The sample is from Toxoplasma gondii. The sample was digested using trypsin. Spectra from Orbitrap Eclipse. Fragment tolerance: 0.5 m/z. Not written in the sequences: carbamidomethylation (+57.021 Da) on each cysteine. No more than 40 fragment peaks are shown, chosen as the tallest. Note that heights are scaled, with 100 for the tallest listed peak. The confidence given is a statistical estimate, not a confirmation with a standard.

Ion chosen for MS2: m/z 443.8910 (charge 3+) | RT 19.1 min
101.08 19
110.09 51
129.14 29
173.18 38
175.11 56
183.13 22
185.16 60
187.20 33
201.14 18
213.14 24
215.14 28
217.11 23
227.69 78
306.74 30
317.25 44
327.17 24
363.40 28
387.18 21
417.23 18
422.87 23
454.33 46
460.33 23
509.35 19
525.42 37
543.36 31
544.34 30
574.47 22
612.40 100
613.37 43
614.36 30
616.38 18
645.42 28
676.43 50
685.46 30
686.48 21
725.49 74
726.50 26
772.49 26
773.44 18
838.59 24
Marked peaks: y6 at 612.40; y4^2 at 227.69; y7 at 725.49; y1 at 175.11; imm H at 110.09; y4 at 454.33; y3 at 317.25; y6 iso1 at 613.37; y5 at 525.42; y6^2 at 306.74; y7^2 at 363.40; y7 iso1 at 726.50; y8 at 838.59
What it could be:
#1 M[Oxidation]NETLLSAHAAR (very strong, 99%)
Elemental formula: C54H92N18O19S; Calculated monoisotopic mass: 1328.6507 Da; Share of listed intensity explained: 47%; Bond coverage: 7 of 11; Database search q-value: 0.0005; Residues the ladder does not order: M1-T4